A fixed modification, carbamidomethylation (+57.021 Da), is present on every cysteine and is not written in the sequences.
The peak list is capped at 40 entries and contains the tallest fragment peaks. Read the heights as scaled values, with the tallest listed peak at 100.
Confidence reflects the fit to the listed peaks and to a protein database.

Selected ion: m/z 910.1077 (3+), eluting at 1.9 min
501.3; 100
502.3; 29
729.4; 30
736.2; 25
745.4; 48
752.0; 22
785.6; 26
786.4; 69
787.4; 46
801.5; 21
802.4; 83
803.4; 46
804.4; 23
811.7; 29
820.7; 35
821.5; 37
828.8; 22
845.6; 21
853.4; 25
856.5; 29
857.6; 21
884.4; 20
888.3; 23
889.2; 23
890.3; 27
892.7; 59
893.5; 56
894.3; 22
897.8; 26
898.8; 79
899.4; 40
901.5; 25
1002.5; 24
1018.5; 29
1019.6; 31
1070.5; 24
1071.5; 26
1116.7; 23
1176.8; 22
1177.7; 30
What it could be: not identified
Measured neutral mass: 2727.301 Da

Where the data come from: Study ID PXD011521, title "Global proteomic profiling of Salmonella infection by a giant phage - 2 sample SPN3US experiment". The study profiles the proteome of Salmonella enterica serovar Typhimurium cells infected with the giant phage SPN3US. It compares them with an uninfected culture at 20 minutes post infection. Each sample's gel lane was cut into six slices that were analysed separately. Digestion of the proteins employed trypsin. The measurements were made on LTQ Orbitrap Velos. Fragment m/z values are accurate only to about 0.5.